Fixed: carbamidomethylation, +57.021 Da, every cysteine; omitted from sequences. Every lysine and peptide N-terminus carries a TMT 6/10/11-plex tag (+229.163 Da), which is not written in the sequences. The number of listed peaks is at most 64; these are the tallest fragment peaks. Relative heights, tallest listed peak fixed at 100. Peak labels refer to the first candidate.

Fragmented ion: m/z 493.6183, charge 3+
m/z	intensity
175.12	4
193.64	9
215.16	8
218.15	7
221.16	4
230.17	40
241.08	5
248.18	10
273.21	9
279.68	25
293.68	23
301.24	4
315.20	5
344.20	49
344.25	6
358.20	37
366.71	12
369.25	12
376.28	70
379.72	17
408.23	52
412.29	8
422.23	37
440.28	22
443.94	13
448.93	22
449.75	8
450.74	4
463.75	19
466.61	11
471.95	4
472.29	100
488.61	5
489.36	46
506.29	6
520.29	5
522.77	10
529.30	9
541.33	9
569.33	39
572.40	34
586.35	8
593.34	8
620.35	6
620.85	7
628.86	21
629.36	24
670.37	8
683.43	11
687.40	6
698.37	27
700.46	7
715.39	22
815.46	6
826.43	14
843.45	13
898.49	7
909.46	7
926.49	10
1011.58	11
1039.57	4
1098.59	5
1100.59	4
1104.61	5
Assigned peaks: y1 = 376.28; y2 = 489.36; b1++ = 193.64; b3 = 586.35; b3++ = 293.68; b4 = 715.39; b4++ = 358.20; b5 = 843.45; b5++ = 422.23; y3-CH4SO = 572.40; y4-CH4SO = 700.46; b2-NH3 = 440.28; b3-NH3 = 569.33; b4-NH3 = 698.37; b5-NH3 = 826.43; b6-CH4SO = 926.49; b7-CH4SO = 1039.57; a4 = 687.40; a5 = 815.46; parent-CH4SO+++ = 472.29; intact tag = 230.17
Suggested sequence: RAEEQM(+15.99)LK - almost certain
Modified residues: oxidation on M6
Calculated monoisotopic mass: 1477.8328 Da
Precursor mass error: +0.2 ppm
Matched intensity: 54%
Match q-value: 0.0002
Protein match: Eukaryotic translation initiation factor 3 subunit A (Eif3a, Q1JU68)
Organism: Rattus norvegicus
Order taken from the database: A2-E3

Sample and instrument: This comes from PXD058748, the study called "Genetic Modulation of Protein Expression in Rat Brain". Sample: Rattus norvegicus. The sample: material: whole brain. The enzyme used for digestion was trypsin. The spectra come from Orbitrap Fusion, and fragmentation was by HCD.